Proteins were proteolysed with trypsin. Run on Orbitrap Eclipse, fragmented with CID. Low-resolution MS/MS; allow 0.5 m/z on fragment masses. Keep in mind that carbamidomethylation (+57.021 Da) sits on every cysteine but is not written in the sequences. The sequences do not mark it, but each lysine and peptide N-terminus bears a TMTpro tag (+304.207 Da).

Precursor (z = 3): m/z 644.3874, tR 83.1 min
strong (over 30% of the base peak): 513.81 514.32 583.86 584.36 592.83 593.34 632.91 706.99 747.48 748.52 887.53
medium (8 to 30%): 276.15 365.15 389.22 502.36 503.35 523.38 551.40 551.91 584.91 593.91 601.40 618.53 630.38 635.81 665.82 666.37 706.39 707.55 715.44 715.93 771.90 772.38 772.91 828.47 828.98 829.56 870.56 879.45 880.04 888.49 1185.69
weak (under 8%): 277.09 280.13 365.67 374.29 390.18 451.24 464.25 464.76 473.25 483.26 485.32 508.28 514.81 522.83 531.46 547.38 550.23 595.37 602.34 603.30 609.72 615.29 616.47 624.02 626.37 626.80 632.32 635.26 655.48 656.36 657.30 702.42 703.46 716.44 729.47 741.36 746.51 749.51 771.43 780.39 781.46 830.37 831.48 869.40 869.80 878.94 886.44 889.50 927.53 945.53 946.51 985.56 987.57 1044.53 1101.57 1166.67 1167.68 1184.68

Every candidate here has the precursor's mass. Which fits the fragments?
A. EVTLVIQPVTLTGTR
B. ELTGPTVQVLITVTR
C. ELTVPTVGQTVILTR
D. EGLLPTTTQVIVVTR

Answer: C
Looking at matched b and y ions, we get 7 for A, 5 for B, 15 for C and 2 for D.

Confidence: 0.99
Labelled peaks: y2 (276.15); y3 (389.22); y3+i (390.18); y4 (502.36); y4+i (503.35); b7-H2O^2 (513.81); b7^2 (522.83); b2 (547.38); b8^2 (551.40); y11-H2O^2 (583.86); y11^2 (593.34); y5 (601.40); y5+i (602.34); b3-H2O (630.38); b10^2 (665.82); y6 (702.42); b11-H2O^2 (706.39); b11^2 (715.44); b4-H2O (729.47); b4 (747.48); b4+i (748.52); b12^2 (772.38); b13^2 (828.98); b14^2 (879.45); y8 (887.53); b6-H2O (927.53); b6 (945.53); b7 (1044.53); b8 (1101.57); y11 (1184.68)